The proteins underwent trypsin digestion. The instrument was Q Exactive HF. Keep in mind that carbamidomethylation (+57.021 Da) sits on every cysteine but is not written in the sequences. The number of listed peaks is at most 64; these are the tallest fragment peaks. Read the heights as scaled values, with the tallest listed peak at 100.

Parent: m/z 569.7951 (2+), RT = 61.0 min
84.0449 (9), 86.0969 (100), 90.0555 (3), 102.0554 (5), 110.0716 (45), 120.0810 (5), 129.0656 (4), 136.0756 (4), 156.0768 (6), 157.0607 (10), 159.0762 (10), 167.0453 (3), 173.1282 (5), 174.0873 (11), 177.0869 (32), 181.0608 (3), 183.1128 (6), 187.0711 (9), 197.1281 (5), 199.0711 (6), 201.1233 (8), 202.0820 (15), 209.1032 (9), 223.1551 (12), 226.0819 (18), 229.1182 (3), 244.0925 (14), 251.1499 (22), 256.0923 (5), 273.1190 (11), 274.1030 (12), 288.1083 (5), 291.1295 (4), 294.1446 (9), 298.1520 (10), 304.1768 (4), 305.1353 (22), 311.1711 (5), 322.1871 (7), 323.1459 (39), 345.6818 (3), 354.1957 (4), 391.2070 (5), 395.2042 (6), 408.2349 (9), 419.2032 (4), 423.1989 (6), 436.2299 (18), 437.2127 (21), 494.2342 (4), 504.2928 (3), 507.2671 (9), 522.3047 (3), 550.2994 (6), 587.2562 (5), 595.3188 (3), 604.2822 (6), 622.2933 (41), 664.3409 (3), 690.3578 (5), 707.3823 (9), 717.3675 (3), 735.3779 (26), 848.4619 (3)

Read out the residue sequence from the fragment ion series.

Since the precursor at m/z 569.7951 has charge 2+, its neutral mass is 1137.576 Da.

y series, C-terminal residue first, counted from water plus a proton (19.018):
y1 90.0555: +71.0377 = A
y2 177.0869: +87.0314 = S
y3 291.1295: +114.0426 = N
From the last y ion up to MH+: 847.45 = a gap (residues unknown)

b series, reading in from the N-terminus, initial value a proton (1.007):
b 323.1459: +322.1386 = a gap (residues unknown)
b 436.2299: +113.0840 = L/I
b 507.2671: +71.0372 = A
b 622.2933: +115.0262 = D
b 735.3779: +113.0846 = L/I
b 848.4619: +113.0840 = L/I
MH+ minus water minus the last b ion: 272.11 = a gap (residues unknown)

Putting the steps together: <322.1386>LADLLNSA. This is not a full sequence. I and L are not distinguished.

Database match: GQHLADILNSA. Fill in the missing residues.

322.1386 Da is GQH, whose residues add up to 322.139.
Calculated mass 1137.578 Da; observed 1137.576 Da.

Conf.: near certain
Fragment matches: 86.0969 immonium L/I; 110.0716 immonium H; 622.2933 b6; 323.1459 b3; 177.0869 y2; 735.3779 b7; 251.1499 int HL; 305.1353 b3-H2O; 437.2127 int HLAD; 436.2299 b4; 202.0820 int NS; 223.1551 int HL-CO; 274.1030 y3-NH3; 273.1190 y3-H2O; 174.0873 int NS-CO; 159.0762 y2-H2O; 187.0711 int AD; 507.2671 b5; 707.3823 a7; 84.0449 immonium Q-NH3; 408.2349 a4; 201.1233 int DI-CO; 322.1871 int HLA; 604.2822 b6-H2O; 419.2032 b4-NH3; 291.1295 y3; 229.1182 int DI; 717.3675 b7-H2O; 848.4619 b8; 90.0555 y1